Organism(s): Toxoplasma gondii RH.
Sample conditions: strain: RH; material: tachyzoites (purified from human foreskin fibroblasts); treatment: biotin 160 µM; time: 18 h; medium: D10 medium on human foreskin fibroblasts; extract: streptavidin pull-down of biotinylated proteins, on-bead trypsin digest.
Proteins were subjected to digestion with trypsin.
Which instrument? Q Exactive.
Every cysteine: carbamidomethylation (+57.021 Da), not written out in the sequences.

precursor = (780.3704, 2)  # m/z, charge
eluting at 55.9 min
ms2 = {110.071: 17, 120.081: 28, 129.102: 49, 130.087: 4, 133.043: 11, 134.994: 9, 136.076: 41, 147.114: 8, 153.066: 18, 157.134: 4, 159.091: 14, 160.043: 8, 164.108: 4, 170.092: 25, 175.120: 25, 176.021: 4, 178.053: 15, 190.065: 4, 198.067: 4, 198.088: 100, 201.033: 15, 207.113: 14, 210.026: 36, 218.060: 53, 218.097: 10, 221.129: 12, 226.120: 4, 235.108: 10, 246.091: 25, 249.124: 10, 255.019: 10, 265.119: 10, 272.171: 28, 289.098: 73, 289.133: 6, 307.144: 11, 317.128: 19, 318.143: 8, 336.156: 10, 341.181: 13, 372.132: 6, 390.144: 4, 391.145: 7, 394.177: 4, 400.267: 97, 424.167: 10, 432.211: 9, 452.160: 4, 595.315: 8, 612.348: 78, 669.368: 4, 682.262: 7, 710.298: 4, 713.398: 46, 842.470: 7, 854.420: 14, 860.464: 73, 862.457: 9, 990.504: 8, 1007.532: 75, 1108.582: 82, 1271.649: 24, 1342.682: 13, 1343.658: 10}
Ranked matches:
* GCAYTFFTPDKPR (confidence 99%)
Modified residues: only the fixed ones
Chemical formula: C71H102N18O20S
Theoretical neutral mass: 1558.7238 Da
Error: +1.5 ppm
Cleavages seen: 10 of 12
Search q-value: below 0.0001
Source protein: RNA helicase (BN1205_060670, B9PVZ6)
Taxon: Toxoplasma gondii
Fragment ions: y1 +R (175.120); y2 +P (272.171); y3 +K (400.267); y5 +PD (612.348); y6 +T (713.398); y7 +F (860.464); y8 +F (1007.532); y9 +T (1108.582); y10 +Y (1271.649); y11 +A (1342.682); b2 +GC (218.060); b3 +A (289.098); b4 +Y (452.160); y8-NH3 (990.504); b6-H2O (682.262); a2 (190.065); a4 (424.167); internal-AY-CO (207.113); internal-TF-CO (221.129); internal-AY (235.108); internal-TF (249.124); internal-YT (265.119); internal-AYT (336.156); internal-PDK (341.181); immonium F (120.081); immonium C(cam) (133.043); immonium Y (136.076)